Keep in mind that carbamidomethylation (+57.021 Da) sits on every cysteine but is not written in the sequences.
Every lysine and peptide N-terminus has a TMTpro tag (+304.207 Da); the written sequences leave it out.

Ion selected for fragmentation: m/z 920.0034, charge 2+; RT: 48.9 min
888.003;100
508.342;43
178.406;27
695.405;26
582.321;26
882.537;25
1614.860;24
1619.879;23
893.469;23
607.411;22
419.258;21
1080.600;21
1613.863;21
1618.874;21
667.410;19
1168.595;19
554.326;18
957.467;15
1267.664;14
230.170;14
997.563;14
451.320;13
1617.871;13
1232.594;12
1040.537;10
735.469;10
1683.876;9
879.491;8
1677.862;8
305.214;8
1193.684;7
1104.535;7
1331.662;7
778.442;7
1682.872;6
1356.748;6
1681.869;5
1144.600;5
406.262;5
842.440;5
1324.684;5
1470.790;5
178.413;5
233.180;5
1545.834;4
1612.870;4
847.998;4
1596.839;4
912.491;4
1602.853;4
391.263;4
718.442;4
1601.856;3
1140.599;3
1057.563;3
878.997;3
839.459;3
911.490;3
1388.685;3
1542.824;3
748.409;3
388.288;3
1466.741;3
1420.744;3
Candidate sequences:
- NYIM[Oxidation]DFQVGK, high
Mods: oxidation on M4
Elemental formula: C71[13C]14H133N15[15N]4O23S
Precursor error: +1.6 ppm
Share of listed intensity explained: 68%
Bond coverage: 9 of 9
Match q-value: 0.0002
From protein: Retinol-binding protein 1 (RBP1, P09455)
Protein's organism: Homo sapiens
Labelled peaks: whole tag (305.214), a1 (391.263), b1 (419.258), y1 (451.320), y2 (508.342), a2 (554.326), b2 (582.321), y3 (607.411), a3 (667.410), b3 (695.405), y4-NH3 (718.442), y4 (735.469), b4-CH4SO (778.442), b4 (842.440), y5 (882.537), precursor-CH4SO++ (888.003), b5-CH4SO (893.469), precursor-NH3++ (911.490), b5 (957.467), y6 (997.563), b6-CH4SO (1040.537), y7-CH4SO (1080.600), b6 (1104.535), y7 (1144.600), b7-CH4SO (1168.595), y8-CH4SO (1193.684), b7 (1232.594), b8-CH4SO (1267.664), b9-CH4SO (1324.684), b8 (1331.662), y9-CH4SO (1356.748), b9 (1388.685), y9 (1420.744)

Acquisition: Sample origin: Homo sapiens. Recorded for this sample: strain: HCT116; material: cell lysate; extract: soluble fraction after 48-58 °C heat gradient; multiplexed treatments: water control, O-acetyl-ADP-ribose, ADP-ribose, nicotinamide, NAD, AMP (1 mM each). Proteins were subjected to digestion with trypsin. Fragmentation was carried out by HCD, with Orbitrap Fusion Lumos as the instrument.